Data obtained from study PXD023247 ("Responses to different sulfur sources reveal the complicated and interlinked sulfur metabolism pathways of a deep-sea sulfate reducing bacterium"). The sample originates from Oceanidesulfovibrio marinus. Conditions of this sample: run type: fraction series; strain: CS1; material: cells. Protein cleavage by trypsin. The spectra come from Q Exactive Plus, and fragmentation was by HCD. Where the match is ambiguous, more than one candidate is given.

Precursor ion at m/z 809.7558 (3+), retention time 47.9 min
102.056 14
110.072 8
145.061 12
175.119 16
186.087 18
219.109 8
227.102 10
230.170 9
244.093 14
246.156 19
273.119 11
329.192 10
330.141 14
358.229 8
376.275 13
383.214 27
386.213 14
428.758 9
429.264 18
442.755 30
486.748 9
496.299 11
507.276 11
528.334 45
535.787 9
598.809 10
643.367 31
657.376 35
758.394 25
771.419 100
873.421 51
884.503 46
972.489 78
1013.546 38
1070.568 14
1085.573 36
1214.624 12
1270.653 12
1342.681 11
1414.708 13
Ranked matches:
  (tmt)-QAVENIEGSGQIVDDFLHAR (99%)
Modified residues: a TMT 6/10/11-plex tag on the N-terminus
Elemental formula: C102[13C]4H168N29[15N]O35
Monoisotopic mass: 2426.2393 Da
Explained intensity: 87%
Backbone bonds with an ion: 19 of 19
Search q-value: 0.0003
Residues the ladder does not order: none
Labelled peaks: y1 +R (175.119) | y2 +A (246.156) | y3 +H (383.214) | y4 +L (496.299) | y5 +F (643.367) | y6 +D (758.394) | y7 +D (873.421) | y8 +V (972.489) | y8^2+ (486.748) | y9 +I (1085.573) | y11 +GQ (1270.653) | y13 +GS (1414.708) | b1 +(tmt)-Q (358.229) | b2 +A (429.264) | b3 +V (528.334) | b4 +E (657.376) | b5 +N (771.419) | b6 +I (884.503) | b7 +E (1013.546) | b8 +G (1070.568) | b10 +SG (1214.624) | b11 +Q (1342.681) | y10-17^2+ (598.809) | GS internal (145.061) | GQ internal (186.087) | EN internal (244.093) | SGQ internal (273.119) | GSGQ internal (330.141) | immonium E (102.056) | immonium H (110.072) | whole tag (230.170)